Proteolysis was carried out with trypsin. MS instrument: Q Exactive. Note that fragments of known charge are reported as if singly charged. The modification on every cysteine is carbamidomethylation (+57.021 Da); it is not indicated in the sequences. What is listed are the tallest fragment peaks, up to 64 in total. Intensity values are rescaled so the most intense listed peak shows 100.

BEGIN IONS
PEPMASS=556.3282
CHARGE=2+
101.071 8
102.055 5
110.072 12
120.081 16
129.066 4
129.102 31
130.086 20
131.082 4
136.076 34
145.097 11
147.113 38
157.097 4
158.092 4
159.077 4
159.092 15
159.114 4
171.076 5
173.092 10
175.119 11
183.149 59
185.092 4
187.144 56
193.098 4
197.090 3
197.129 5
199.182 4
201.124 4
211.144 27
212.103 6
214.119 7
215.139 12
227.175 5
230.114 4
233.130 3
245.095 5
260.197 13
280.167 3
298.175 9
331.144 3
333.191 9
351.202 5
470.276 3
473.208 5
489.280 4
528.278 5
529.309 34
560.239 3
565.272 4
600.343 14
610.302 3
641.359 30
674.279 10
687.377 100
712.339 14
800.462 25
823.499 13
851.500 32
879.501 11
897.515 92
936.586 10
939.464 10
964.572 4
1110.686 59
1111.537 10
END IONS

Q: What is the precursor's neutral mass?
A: The neutral mass is 1110.642 Da, from (m/z − 1.00728) × 2.

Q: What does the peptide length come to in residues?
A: Residues: 11.

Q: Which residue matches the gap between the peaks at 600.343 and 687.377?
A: The separation is 87.034, consistent with serine (S) at residue mass 87.032.

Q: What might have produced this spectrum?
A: TLPLSAPSGLR
Confidence: 99%

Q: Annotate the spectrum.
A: 175.119 = y1 +R | 529.309 = y5 | 600.343 = y6 +A | 687.377 = y7 +S | 800.462 = y8 +L | 897.515 = y9 +P | 215.139 = b2 +TL | 158.092 = y1-NH3 | 879.501 = y9-H2O | 197.129 = b2-H2O | 187.144 = a2 | 280.167 = int PLS-H2O | 298.175 = int PLS

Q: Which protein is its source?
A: Collagen alpha-1(XIV) chain isoform X4 (col14a1b, A0AC58HZE6), residues 811 to 821.

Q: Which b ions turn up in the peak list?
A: b2.

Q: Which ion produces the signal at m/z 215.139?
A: The peak at m/z 215.139 belongs to b2, i.e. the first 2 residues (TL), charge 1+.